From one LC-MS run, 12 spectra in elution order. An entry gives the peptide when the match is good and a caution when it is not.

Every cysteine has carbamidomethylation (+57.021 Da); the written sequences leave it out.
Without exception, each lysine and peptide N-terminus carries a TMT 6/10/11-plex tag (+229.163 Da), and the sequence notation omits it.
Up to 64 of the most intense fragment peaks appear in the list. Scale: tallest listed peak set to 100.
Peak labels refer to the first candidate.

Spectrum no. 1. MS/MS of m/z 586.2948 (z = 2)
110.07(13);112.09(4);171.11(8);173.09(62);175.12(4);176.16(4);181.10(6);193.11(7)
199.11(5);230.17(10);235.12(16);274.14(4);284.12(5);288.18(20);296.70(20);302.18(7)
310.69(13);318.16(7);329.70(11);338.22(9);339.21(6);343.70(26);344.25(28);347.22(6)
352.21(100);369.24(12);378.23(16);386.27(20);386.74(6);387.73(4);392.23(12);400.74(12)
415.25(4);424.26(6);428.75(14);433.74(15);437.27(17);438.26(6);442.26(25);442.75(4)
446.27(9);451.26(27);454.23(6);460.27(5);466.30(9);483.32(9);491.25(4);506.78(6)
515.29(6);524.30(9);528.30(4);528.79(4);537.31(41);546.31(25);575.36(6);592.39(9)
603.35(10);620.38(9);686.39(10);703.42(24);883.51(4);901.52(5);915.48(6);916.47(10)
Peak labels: 173.09 [y(2) +PG], 274.14 [y(3) +T], 386.27 [b(1) +R], 483.32 [b(2) +P], 620.38 [b(3) +H], 454.23 [y(5)-H3PO4], 466.30 [b(2)-NH3], 603.35 [b(3)-NH3], 703.42 [b(4)-H3PO4], 352.21 [b(4)-H3PO4²⁺], 400.74 [b(5)-H3PO4²⁺], 901.52 [b(6)-H3PO4], 451.26 [b(6)-H3PO4²⁺], 491.25 [b(6)-H2O²⁺], 592.39 [a(3)], 537.31 [p-H3PO4²⁺], 171.11 [int(PT-CO)], 181.10 [int(PT-H2O)], 199.11 [int(PT)], 235.12 [int(PH)], 110.07 [immonium H], 112.09 [immonium R-NH3], 230.17 [tag ion]
Peptide call: RPHT[Phospho]PTPG (99%)
Modifications: phosphorylation on T4 | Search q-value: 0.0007 | Species: Homo sapiens | Precursor neutral mass: 1170.575 Da | Peptide ends: one end was not made by the enzyme

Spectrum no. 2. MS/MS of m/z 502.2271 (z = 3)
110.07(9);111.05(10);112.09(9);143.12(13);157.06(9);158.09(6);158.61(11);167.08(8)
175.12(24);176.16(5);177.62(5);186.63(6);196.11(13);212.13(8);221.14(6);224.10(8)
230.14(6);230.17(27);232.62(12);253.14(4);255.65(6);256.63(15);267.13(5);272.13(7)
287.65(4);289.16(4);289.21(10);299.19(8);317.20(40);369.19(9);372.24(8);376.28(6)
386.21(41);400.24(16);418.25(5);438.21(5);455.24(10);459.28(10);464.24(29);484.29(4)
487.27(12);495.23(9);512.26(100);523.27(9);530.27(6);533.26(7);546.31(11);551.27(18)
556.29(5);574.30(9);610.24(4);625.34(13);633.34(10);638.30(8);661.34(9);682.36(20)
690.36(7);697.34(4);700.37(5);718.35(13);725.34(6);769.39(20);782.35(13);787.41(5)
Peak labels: 175.12 [y(1) +R], 289.16 [y(2) +N], 386.21 [y(3) +P], 610.24 [y(5) +GS[Phospho]], 317.20 [b(1) +S], 464.24 [b(2) +M[Oxidation]], 551.27 [b(3) +S], 638.30 [b(4) +S], 725.34 [b(5) +S], 782.35 [b(6) +G], 158.09 [y(1)-NH3], 272.13 [y(2)-NH3], 369.19 [y(3)-NH3], 455.24 [y(4)-H3PO4], 512.26 [y(5)-H3PO4], 256.63 [y(5)-H3PO4²⁺], 625.34 [y(6)-H3PO4], 682.36 [y(7)-H3PO4], 769.39 [y(8)-H3PO4], 400.24 [b(2)-CH4SO], 487.27 [b(3)-CH4SO], 533.26 [b(3)-H2O], 574.30 [b(4)-CH4SO], 661.34 [b(5)-CH4SO], 718.35 [b(6)-CH4SO], 289.21 [a(1)], 523.27 [a(3)], 697.34 [a(5)], 112.09 [immonium R-NH3], 230.17 [tag ion]
Peptide call: SM[Oxidation]SSSGLGS[Phospho]PNR (99%)
Modifications: oxidation on M2 and phosphorylation on S9 | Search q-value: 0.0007 | Species: Homo sapiens | Precursor neutral mass: 1503.659 Da | Peptide ends: one end was not made by the enzyme

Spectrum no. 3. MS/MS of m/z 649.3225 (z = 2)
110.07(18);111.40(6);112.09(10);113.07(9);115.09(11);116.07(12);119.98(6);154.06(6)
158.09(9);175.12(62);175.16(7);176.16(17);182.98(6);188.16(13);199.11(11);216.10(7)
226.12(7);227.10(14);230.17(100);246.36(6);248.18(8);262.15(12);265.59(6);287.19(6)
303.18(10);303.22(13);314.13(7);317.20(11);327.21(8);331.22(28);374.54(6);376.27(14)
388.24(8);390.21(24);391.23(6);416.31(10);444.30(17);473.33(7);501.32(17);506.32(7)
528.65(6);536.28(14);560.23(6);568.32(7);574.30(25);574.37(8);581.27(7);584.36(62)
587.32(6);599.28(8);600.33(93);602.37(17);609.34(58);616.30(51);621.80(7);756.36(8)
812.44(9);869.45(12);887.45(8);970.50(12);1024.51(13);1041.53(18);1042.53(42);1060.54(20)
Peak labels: 175.12 [y(1) +R], 303.18 [y(2) +Q], 390.21 [y(3) +S], 616.30 [y(5) +PE], 331.22 [b(1) +T], 444.30 [b(2) +I], 501.32 [b(3) +G], 158.09 [y(1)-NH3], 599.28 [y(5)-NH3], 756.36 [y(7)-H3PO4], 869.45 [y(8)-H3PO4], 584.36 [b(4)-H3PO4], 303.22 [a(1)], 416.31 [a(2)], 473.33 [a(3)], 600.33 [p-H3PO4²⁺], 314.13 [int(PES)], 112.09 [immonium R-NH3], 230.17 [tag ion]
Peptide call: TIGT[Phospho]PESQR (99%)
Modifications: phosphorylation on T4 | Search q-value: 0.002 | Species: Homo sapiens | Precursor neutral mass: 1296.630 Da | Peptide ends: one end was not made by the enzyme

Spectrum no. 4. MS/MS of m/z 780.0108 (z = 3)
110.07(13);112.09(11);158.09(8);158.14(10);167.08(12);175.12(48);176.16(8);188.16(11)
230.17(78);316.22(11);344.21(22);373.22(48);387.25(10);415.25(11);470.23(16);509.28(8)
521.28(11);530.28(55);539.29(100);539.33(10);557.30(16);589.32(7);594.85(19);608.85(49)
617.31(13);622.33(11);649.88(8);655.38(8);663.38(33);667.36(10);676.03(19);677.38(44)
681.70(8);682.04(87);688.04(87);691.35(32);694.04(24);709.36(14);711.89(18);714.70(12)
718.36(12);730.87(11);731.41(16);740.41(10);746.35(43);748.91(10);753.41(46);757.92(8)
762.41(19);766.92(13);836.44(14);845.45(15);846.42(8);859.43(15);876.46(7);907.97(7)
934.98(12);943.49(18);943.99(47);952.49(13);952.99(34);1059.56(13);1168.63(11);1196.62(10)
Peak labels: 175.12 [y(1) +R], 373.22 [y(3) +PT], 344.21 [b(1) +N], 415.25 [b(2) +A], 530.28 [b(3) +D], 617.31 [b(4) +S], 746.35 [b(5) +E], 859.43 [b(6) +I], 608.85 [b(7)²⁺ +K], 677.38 [b(8)²⁺ +H], 158.09 [y(1)-NH3], 539.29 [y(5)-H3PO4], 711.89 [b(9)-H3PO4²⁺], 316.22 [a(1)], 387.25 [a(2)], 718.36 [a(5)], 110.07 [immonium H], 112.09 [immonium R-NH3], 230.17 [tag ion]
Peptide call: NADSEIKHS[Phospho]T[Phospho]PS[Phospho]PTR (98%)
Modifications: phosphorylation on S9, phosphorylation on T10 and phosphorylation on S12 | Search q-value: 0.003 | Species: Homo sapiens | Precursor neutral mass: 2337.011 Da

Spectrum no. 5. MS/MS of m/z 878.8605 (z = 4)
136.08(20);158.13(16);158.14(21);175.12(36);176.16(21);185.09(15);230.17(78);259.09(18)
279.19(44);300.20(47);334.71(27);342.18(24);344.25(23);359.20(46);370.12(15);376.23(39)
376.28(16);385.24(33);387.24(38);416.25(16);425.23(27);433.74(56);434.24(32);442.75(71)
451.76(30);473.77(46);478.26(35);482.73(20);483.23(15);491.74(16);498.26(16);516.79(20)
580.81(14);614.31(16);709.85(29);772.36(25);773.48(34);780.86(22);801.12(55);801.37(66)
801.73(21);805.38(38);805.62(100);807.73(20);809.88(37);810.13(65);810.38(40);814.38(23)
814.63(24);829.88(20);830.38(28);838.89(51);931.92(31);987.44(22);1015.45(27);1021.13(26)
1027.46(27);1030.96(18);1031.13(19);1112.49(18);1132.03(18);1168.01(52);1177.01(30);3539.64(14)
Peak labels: 175.12 [y(1) +R], 359.20 [y(3) +PS], 773.48 [y(5) +GK], 387.24 [y(5)²⁺], 451.76 [y(6)²⁺ +E], 580.81 [y(8)²⁺ +EE], 709.85 [y(10)²⁺ +EE], 838.89 [y(12)²⁺ +EE], 931.92 [y(14)²⁺ +AD], 300.20 [b(3)²⁺ +RGR], 491.74 [b(6)²⁺ +S[Phospho]TD], 342.18 [y(3)-NH3], 829.88 [y(12)-H2O²⁺], 830.38 [y(12)-NH3²⁺], 987.44 [y(15)-H2O²⁺], 1030.96 [y(16)-H3PO4²⁺], 334.71 [b(4)-H3PO4²⁺], 385.24 [b(5)-H3PO4²⁺], 442.75 [b(6)-H3PO4²⁺], 482.73 [b(6)-H2O²⁺], 483.23 [b(6)-NH3²⁺], 136.08 [immonium Y], 230.17 [tag ion]
Peptide call: RGRS[Phospho]TDEY[Phospho]S[Phospho]EADEEEEEEEGKPSR (90%) or RGRST[Phospho]DEY[Phospho]S[Phospho]EADEEEEEEEGKPSR (5%)
Modifications: phosphorylation on S4, phosphorylation on Y8 and phosphorylation on S9 | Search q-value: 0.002 | Species: Homo sapiens | Precursor neutral mass: 3511.413 Da

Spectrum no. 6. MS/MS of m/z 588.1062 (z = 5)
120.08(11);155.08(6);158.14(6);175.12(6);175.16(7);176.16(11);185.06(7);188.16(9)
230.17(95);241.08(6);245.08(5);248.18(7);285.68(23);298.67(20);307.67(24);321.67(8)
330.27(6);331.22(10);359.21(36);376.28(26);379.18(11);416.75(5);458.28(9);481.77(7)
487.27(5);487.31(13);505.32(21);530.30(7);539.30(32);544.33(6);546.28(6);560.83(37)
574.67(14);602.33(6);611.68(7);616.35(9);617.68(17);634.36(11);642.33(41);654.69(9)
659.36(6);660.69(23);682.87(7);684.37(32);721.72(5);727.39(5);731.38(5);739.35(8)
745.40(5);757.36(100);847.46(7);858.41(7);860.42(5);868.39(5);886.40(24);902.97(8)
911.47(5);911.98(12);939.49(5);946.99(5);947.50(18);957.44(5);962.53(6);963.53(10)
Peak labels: 376.28 [y(1) +K], 505.32 [y(2) +E], 634.36 [y(3) +E], 560.83 [y(5)²⁺ +KE], 682.87 [y(7)²⁺ +ED], 574.67 [y(8)³⁺ +K], 617.68 [y(9)³⁺ +E], 660.69 [y(10)³⁺ +E], 684.37 [y(11)³⁺ +A], 727.39 [y(12)³⁺ +E], 359.21 [b(1) +E], 458.28 [b(2) +V], 642.33 [b(4) +S[Dehydrated]D], 757.36 [b(5) +D], 886.40 [b(6) +E], 957.44 [b(7) +A], 487.31 [y(2)-H2O], 616.35 [y(3)-H2O], 745.40 [y(4)-H2O], 739.35 [b(5)-H2O], 868.39 [b(6)-H2O], 331.22 [a(1)], 858.41 [a(6)], 185.06 [int(S[Dehydrated]D)], 245.08 [int(DE)], 602.33 [int(KED)], 731.38 [int(EKED)], 230.17 [tag ion]
Peptide call: EVS[Dehydrated]DDEAEEKEDKEEEK (80%) or EVSD[Dehydrated]DEAEEKEDKEEEK (5%)
Species: Homo sapiens | Precursor neutral mass: 2935.495 Da

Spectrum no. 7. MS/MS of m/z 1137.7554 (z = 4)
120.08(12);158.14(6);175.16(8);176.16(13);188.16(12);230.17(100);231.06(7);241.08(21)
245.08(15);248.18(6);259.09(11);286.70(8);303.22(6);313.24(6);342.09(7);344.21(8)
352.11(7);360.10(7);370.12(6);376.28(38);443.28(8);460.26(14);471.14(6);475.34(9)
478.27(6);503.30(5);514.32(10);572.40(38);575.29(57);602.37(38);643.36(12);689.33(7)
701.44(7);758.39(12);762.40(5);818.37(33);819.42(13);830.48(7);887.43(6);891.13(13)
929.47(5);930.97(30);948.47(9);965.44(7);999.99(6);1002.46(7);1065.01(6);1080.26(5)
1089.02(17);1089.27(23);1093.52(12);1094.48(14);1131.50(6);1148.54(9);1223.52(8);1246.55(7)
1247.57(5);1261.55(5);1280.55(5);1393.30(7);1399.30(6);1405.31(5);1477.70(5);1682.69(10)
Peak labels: 376.28 [y(1) +K], 602.37 [y(3) +PE], 762.40 [y(4) +C], 819.42 [y(5) +G], 948.47 [y(6) +E], 1148.54 [y(8) +AE], 930.97 [y(12)²⁺], 460.26 [b(2) +TE], 575.29 [b(3) +D], 689.33 [b(5) +GG], 818.37 [b(6) +E], 965.44 [b(7) +F], 1094.48 [b(8) +E], 1223.52 [b(9) +E], 1280.55 [b(10) +G], 1131.50 [y(8)-NH3], 303.22 [a(1)], 120.08 [immonium F], 230.17 [tag ion]
Peptide call: TEDGGEFEEGAS[Phospho]ENNAKESS[Phospho]PEKEAEEGCPEK as its M+1 isotope (30%) or TEDGGEFEEGASENNAKES[Phospho]S[Phospho]PEKEAEEGCPEK as its M+1 isotope (25%) or TEDGGEFEEGAS[Phospho]ENN[Deamidated]AKESS[Phospho]PEKEAEEGCPEK (20%) or TEDGGEFEEGAS[Phospho]EN[Deamidated]NAKESS[Phospho]PEKEAEEGCPEK (20%)
Species: Homo sapiens | Precursor neutral mass: 4546.992 Da (M+1 peak)

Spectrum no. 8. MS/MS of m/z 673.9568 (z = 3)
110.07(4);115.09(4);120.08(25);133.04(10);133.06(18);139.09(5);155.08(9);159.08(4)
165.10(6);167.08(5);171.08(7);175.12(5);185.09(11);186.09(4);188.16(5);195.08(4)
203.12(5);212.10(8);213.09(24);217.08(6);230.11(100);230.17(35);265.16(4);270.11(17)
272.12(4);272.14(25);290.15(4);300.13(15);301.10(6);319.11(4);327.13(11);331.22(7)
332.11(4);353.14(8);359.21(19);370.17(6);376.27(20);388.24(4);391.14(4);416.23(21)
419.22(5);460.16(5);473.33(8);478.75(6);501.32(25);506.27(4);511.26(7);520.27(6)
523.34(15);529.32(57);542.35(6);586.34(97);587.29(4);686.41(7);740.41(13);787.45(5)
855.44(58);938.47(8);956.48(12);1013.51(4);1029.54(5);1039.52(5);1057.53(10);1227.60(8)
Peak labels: 133.06 [y(1) +N], 230.11 [y(2) +P], 359.21 [b(1) +E], 416.23 [b(2) +G], 529.32 [b(3) +L], 586.34 [b(4) +G], 740.41 [b(6) +PG], 855.44 [b(7) +D], 956.48 [b(8) +T], 1057.53 [b(9) +T], 212.10 [y(2)-H2O], 213.09 [y(2)-NH3], 370.17 [y(4)-H3PO4], 938.47 [b(8)-H2O], 1039.52 [b(9)-H2O], 1227.60 [b(11)-H2O], 331.22 [a(1)], 388.24 [a(2)], 501.32 [a(3)], 1029.54 [a(9)], 155.08 [int(GP)], 217.08 [int(DT)], 270.11 [int(PGD)], 327.13 [int(GPGD)], 120.08 [immonium F], 133.04 [immonium C(cam)], 230.17 [tag ion]
Peptide call: EGLGPGDTTSTFCGT[Phospho]PN (75%) or EGLGPGDTTST[Phospho]FCGTPN (10%) or EGLGPGDTTS[Phospho]TFCGTPN (10%)
Species: Homo sapiens | Precursor neutral mass: 2018.849 Da

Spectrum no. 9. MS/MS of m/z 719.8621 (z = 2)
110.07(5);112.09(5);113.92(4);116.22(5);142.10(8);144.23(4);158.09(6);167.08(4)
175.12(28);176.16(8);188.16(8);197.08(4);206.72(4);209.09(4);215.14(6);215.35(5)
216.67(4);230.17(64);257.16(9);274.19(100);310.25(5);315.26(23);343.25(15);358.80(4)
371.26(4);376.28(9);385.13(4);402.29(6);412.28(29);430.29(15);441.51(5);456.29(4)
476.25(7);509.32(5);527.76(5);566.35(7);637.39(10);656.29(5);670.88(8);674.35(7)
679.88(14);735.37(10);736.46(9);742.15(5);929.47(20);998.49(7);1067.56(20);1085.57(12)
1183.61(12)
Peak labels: 175.12 [y(1) +R], 274.19 [y(2) +V], 476.25 [y(4) +SD], 929.47 [y(9)], 343.25 [b(1) +L], 735.37 [b(5)], 158.09 [y(1)-NH3], 257.16 [y(2)-NH3], 998.49 [y(10)-H3PO4], 412.28 [b(2)-H3PO4], 509.32 [b(3)-H3PO4], 566.35 [b(4)-H3PO4], 637.39 [b(5)-H3PO4], 736.46 [b(6)-H3PO4], 1067.56 [b(9)-H3PO4], 315.26 [a(1)], 670.88 [p-H3PO4²⁺], 112.09 [immonium R-NH3], 230.17 [tag ion]
Peptide call: LS[Phospho]PGAVESDVR (99%)
Modifications: phosphorylation on S2 | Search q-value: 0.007 | Species: Homo sapiens | Precursor neutral mass: 1437.710 Da | Peptide ends: one end was not made by the enzyme

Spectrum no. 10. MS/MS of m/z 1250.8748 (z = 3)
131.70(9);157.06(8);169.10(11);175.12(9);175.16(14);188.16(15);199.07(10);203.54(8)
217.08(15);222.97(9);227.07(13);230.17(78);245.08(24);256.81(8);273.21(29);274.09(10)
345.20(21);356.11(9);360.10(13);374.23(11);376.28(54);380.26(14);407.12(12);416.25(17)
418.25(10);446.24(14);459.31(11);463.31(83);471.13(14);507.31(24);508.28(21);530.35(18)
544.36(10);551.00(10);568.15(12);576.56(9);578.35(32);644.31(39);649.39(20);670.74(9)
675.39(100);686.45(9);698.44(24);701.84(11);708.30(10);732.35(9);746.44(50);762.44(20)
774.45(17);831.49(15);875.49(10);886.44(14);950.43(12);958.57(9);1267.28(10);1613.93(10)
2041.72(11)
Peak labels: 376.28 [y(1) +K], 463.31 [y(2) +S], 675.39 [y(4) +PD], 774.45 [y(5) +V], 958.57 [y(7) +AL], 345.20 [b(1) +D], 446.24 [b(2) +T], 708.30 [b(4) +M[Oxidation]D], 950.43 [b(6) +LE], 644.31 [b(4)-CH4SO], 886.44 [b(6)-CH4SO], 418.25 [a(2)], 360.10 [int(EDD)], 230.17 [tag ion]
Peptide call: DTM[Oxidation]DLES[Phospho]S[Phospho]SSEEEKEDDDDALVPDSK as its M+1 isotope (20%) or DTM[Oxidation]DLES[Phospho]SS[Phospho]SEEEKEDDDDALVPDSK as its M+1 isotope (20%) or DTM[Oxidation]DLES[Phospho]SSS[Phospho]EEEKEDDDDALVPDSK as its M+1 isotope (20%) or DTM[Oxidation]DLESS[Phospho]SS[Phospho]EEEKEDDDDALVPDSK as its M+1 isotope (10%)
Precursor neutral mass: 3749.603 Da (M+1 peak)

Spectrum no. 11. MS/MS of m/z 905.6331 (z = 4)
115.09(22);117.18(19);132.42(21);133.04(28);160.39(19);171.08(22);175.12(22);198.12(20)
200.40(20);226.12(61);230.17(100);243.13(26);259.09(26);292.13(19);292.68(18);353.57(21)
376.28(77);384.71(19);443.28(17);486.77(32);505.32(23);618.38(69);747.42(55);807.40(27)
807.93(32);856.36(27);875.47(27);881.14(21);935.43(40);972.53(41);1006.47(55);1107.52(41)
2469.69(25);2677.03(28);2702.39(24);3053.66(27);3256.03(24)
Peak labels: 376.28 [y(1) +K], 618.38 [y(3) +NQ], 747.42 [y(4) +E], 875.47 [y(5) +Q], 972.53 [y(6) +P], 486.77 [y(6)²⁺], 935.43 [b(6)], 1006.47 [b(7) +A], 1107.52 [b(8) +T], 133.04 [immonium C(cam)], 230.17 [tag ion]
Peptide call: SISCEEATCSDTS[Phospho]ES[Phospho]ILEEEPQENQK as its M+1 isotope (20%) or SISCEEATCS[Phospho]DTS[Phospho]ESILEEEPQENQK as its M+1 isotope (15%) or SISCEEATCS[Phospho]DTSES[Phospho]ILEEEPQENQK as its M+1 isotope (15%) or SISCEEATCSDT[Phospho]SES[Phospho]ILEEEPQENQK as its M+1 isotope (10%)
Precursor neutral mass: 3618.503 Da (M+1 peak)

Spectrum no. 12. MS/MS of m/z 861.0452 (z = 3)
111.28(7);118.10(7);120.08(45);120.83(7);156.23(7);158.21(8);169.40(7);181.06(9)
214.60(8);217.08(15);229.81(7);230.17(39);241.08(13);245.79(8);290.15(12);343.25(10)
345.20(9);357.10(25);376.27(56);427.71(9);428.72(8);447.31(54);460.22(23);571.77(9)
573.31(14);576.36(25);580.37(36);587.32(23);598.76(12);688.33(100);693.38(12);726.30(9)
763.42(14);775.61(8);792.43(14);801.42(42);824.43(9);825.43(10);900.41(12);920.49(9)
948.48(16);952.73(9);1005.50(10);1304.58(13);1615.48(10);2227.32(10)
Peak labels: 376.27 [y(1) +K], 447.31 [y(2) +A], 576.36 [y(3) +E], 792.43 [y(5) +SE], 345.20 [b(1) +D], 460.22 [b(2) +D], 573.31 [b(3) +I], 688.33 [b(4) +D], 801.42 [b(5) +L], 948.48 [b(6) +F], 1005.50 [b(7) +G], 1304.58 [b(10)-H3PO4], 920.49 [a(6)], 217.08 [int(ES)], 120.08 [immonium F], 230.17 [tag ion]
Peptide call: DDIDLFGS[Phospho]DDEEESEEAK (99%)
Modifications: phosphorylation on S8 | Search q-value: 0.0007 | Species: Homo sapiens | Precursor neutral mass: 2580.114 Da | Peptide ends: one end was not made by the enzyme

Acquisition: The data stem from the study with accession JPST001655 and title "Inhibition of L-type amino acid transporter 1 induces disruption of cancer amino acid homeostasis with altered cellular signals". The sample was prepared from Homo sapiens. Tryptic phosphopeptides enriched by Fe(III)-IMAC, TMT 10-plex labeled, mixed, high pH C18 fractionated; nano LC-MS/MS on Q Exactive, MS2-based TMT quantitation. Sample details: material: biliary tract cancer cells; strain: KKU-100; time: 30 min; extract: Fe(III)-IMAC phosphopeptide enrichment. The digesting enzyme was trypsin. The mass spectrometer was Q Exactive.